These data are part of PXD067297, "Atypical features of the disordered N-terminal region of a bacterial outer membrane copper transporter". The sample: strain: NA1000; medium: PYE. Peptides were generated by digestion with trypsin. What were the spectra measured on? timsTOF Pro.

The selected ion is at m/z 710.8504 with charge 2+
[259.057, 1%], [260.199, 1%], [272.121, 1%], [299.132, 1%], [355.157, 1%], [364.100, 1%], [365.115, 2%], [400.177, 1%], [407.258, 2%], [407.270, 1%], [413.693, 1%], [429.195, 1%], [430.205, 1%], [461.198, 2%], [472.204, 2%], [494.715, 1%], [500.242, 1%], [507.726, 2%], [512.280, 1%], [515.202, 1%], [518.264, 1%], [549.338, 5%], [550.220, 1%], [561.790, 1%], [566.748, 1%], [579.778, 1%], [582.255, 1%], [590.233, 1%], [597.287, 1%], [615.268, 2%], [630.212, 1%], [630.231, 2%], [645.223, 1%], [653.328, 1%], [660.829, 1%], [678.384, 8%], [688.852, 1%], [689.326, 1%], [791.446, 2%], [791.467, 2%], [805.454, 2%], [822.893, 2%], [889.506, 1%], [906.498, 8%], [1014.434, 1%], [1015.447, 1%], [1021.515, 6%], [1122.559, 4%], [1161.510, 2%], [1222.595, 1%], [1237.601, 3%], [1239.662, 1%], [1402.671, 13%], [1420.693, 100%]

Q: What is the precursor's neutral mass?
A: Computed: 1419.686 Da. Method: (m/z − 1.00728) × 2.

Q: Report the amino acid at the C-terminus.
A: Lysine, symbol K.

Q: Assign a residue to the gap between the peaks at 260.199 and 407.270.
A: Delta = 147.071; match: phenylalanine (F) (residue mass 147.068).

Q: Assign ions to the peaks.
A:
| m/z | ion |
|---|---|
| 260.199 | y2 +LK |
| 407.270 | y3 +F |
| 549.338 | y5 +AA |
| 678.384 | y6 +E |
| 791.467 | y7 +I |
| 906.498 | y8 +D |
| 1021.515 | y9 +D |
| 1122.559 | y10 +T |
| 561.790 | y10^2+ |
| 299.132 | b3 +PSN |
| 400.177 | b4 +T |
| 515.202 | b5 +D |
| 630.231 | b6 +D |
| 1014.434 | b10 |
| 1161.510 | b11 +F |
| 653.328 | y12-H2O^2+ |
| 1420.693 | p |
| 272.121 | internal-EAA |
| 429.195 | internal-DIEA |

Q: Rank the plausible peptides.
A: {"PSNTDDIEAAFLK": 0.99}

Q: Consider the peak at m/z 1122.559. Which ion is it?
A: The annotation at m/z 1122.559 is y10, which stands for the last 10 residues (TDDIEAAFLK), charge 1+.

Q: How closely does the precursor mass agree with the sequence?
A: Error -1.4 ppm vs. calculated m/z 710.8514.

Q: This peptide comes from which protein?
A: Two-component response regulator protein (CCNA_01845, A0A0H3C8Y0), residues 106 to 118.

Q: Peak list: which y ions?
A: y2, y3, y5, y6, y7, y8, y9 and y10.